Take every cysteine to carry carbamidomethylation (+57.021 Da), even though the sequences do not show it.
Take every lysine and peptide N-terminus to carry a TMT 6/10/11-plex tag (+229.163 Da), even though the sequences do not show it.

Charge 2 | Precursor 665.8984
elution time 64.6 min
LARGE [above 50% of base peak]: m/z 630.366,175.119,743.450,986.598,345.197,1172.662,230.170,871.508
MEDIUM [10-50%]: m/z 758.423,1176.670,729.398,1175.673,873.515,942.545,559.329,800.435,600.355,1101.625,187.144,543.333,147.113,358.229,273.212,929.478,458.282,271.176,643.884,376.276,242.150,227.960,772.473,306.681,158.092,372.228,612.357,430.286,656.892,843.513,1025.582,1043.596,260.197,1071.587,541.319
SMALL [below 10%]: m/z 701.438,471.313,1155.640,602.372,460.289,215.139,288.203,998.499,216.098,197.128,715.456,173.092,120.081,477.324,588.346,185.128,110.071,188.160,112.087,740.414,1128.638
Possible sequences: {"DLTALQATIR": 0.99}
Molecular formula: C55[13C]4H104N15[15N]O18 | Mass error: +0.3 ppm | Explained intensity: 61% | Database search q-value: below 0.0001 | Measured neutral mass: 1329.782 Da | Stretches of unproven order: none
Ions assigned: 112.087 (imm(R-NH3)), 158.092 (y(1)-NH3), 173.092 (TA internal), 175.119 (y(1)), 185.128 (AL internal), 187.144 (LT-CO internal), 197.128 (LT-H2O internal), 215.139 (LT internal), 230.170 (tag ion), 242.150 (LQ internal), 271.176 (y(2)-NH3), 288.203 (y(2)), 345.197 (b(1)), 372.228 (y(3)-NH3), 430.286 (a(2)), 458.282 (b(2)), 460.289 (y(4)), 541.319 (b(3)-H2O), 559.329 (b(3)), 588.346 (y(5)), 602.372 (a(4)), 612.357 (b(4)-H2O), 630.366 (b(4)), 656.892 (precursor-H2O^2), 715.456 (a(5)), 743.450 (b(5)), 772.473 (y(7)), 843.513 (a(6)), 871.508 (b(6)), 873.515 (y(8)), 942.545 (b(7)), 986.598 (y(9)), 1025.582 (b(8)-H2O), 1043.596 (b(8))

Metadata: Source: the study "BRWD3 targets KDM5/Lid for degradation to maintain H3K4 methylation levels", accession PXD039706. This one is from Drosophila melanogaster. The digest was prepared with trypsin. Spectra were recorded on Orbitrap Fusion using HCD fragmentation.